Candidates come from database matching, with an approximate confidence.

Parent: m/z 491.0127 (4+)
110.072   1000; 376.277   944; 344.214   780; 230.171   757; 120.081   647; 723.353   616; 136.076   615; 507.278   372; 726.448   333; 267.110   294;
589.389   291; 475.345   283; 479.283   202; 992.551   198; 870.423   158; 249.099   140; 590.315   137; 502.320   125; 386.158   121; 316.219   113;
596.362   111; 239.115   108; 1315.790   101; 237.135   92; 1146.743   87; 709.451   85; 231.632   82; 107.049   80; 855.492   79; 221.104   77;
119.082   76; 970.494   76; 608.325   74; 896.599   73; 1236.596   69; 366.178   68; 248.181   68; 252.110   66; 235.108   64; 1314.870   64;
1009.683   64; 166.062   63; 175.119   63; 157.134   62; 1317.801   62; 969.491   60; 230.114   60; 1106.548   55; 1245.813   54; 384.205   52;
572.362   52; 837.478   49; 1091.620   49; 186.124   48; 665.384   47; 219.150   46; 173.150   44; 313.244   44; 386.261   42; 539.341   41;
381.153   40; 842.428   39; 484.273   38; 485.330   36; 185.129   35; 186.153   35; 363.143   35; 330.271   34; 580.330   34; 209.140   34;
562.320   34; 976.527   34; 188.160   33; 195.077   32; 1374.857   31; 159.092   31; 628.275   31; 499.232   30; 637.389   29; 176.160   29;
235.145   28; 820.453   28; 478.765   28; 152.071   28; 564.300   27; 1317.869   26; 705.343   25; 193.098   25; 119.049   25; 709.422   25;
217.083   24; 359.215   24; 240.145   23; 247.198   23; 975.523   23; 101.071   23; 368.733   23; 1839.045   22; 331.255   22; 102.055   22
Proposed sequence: (tmt)-NYTDFVHEHNVK(tmt)
Est. probability: 99%
Calculated mass: 1960.0209 Da
Protein: Isoform 2 of Band 4.1-like protein 5 (EPB41L5, Q9HCM4-2)
Residues: 475-486
Protein's organism: Homo sapiens
Neutral mass: 1960.022 Da
What each peak is: 102.055 imm E, 110.072 imm H, 120.081 imm F, 136.076 imm Y, 209.140 int VH-CO, 217.083 int TD, 230.171 whole tag, 237.135 int VH, 239.115 int HE-CO, 249.099 int HE-H2O, 252.110 int HN, 267.110 int HE, 316.219 a1, 344.214 b1, 363.143 int EHN-H2O, 366.178 int VHE, 376.277 y1, 381.153 int EHN, 384.205 int FVH, 475.345 y2, 479.283 a2, 499.232 int DFVH, 507.278 b2, 572.362 y3-NH3, 580.330 a3, 589.389 y3, 590.315 b3-H2O, 608.325 b3, 705.343 b4-H2O, 709.422 y4-NH3, 723.353 b4, 726.448 y4, 837.478 y5-H2O, 842.428 a5, 855.492 y5, 870.423 b5, 969.491 b6, 975.523 y6-NH3, 992.551 y6, 1091.620 y7, 1106.548 b7

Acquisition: The analysed material came from Homo sapiens. For digestion, trypsin was used. The spectra were recorded on Q Exactive HF-X. Where isotope peaks gave a fragment's charge, it was converted to its singly charged m/z.